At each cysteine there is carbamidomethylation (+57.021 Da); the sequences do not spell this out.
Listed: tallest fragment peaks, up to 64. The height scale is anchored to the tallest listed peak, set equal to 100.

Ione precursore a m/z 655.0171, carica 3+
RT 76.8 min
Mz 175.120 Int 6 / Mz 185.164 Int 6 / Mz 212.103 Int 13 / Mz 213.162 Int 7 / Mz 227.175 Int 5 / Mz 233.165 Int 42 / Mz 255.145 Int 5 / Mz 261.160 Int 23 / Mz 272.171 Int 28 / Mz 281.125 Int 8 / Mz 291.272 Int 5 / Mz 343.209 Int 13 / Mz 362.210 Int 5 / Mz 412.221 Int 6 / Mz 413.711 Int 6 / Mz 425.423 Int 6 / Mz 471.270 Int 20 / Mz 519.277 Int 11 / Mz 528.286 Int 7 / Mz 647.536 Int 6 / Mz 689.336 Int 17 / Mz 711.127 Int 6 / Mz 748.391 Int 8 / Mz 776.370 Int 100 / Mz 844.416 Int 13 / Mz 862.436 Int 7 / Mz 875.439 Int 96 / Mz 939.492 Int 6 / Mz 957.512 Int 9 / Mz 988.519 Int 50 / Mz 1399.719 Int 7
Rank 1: FLTTTPNSLLVSW[+31.9898]QAPR (good)
Modifications: dioxidation on W13
Chemical formula: C89H139N23O27
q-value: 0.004
Protein's organism: Mus musculus
Precursor neutral mass: 1962.029 Da
Residues whose order the peaks leave open: F1-L2, P6-S8
Annotated peaks: y1 175.120, int. LV-CO 185.164, int. PN 212.103, int. LV 213.162, int. LL 227.175, a2 233.165, y2-NH3 255.145, b2 261.160, y2 272.171, y3 343.209, b3 362.210, int. PNSL 412.221, y4 471.270, y5 689.336, y6 776.370, b8-H2O 844.416, b8 862.436, y7 875.439, b9-H2O 957.512, y8 988.519, y12 1399.719

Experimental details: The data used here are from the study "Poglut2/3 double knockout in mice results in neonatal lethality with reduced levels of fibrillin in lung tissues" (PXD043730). The material is from Mus musculus. Protein cleavage by trypsin. Instrument and fragmentation method: Q Exactive, HCD.